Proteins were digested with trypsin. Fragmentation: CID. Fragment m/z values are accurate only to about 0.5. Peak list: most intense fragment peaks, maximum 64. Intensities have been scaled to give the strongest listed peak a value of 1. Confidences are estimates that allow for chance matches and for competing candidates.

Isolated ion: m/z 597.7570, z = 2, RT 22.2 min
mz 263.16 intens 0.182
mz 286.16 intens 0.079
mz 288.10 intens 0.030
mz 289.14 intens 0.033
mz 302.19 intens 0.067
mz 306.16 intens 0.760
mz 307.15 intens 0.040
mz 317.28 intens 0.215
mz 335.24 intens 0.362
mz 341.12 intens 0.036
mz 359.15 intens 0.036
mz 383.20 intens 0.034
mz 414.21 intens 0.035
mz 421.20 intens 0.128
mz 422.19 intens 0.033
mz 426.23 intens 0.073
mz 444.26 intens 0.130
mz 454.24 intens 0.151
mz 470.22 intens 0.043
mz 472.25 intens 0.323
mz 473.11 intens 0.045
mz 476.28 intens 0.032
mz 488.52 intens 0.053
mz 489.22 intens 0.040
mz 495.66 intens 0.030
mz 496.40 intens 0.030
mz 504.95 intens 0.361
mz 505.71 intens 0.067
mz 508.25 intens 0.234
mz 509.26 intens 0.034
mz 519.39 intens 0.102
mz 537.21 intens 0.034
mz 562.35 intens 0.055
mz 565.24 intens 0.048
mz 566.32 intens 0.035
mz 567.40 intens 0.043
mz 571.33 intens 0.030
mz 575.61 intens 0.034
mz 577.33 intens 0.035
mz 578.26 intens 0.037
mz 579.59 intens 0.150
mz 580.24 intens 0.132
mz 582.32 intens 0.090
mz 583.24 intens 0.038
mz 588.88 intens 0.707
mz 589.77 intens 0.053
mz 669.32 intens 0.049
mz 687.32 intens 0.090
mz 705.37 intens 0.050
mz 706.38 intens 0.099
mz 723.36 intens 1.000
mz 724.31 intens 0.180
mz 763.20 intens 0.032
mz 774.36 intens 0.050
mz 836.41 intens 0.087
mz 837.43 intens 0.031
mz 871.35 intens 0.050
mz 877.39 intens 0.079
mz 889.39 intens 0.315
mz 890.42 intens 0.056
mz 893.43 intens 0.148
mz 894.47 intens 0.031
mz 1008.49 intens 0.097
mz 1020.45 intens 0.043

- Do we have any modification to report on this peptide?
  Modifications to report: none.

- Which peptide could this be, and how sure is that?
    ADDGLQSSDMR, 99%

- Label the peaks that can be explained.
  302.19 -> b3; 306.16 -> y2; 341.12 -> b4-H2O; 359.15 -> b4; 421.20 -> y3; 422.19 -> y3+i; 444.26 -> a5; 454.24 -> b5-H2O; 472.25 -> b5; 473.11 -> b5+i; 504.95 -> y9^2; 508.25 -> y4; 509.26 -> y4+i; 562.35 -> y10^2; 577.33 -> y5-H2O; 578.26 -> y5-NH3; 582.32 -> b6-H2O; 588.88 -> parent-H2O^2; 669.32 -> b7-H2O; 687.32 -> b7; 705.37 -> y6-H2O; 706.38 -> y6-NH3; 723.36 -> y6; 724.31 -> y6+i; 774.36 -> b8; 836.41 -> y7; 837.43 -> y7+i; 871.35 -> b9-H2O; 889.39 -> b9; 890.42 -> b9+i; 893.43 -> y8; 894.47 -> y8+i; 1008.49 -> y9; 1020.45 -> b10

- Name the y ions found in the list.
  y2, y3, y4, y6, y7, y8, y9 and y10.

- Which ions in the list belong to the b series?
  b3, b4, b5, b7, b8, b9 and b10.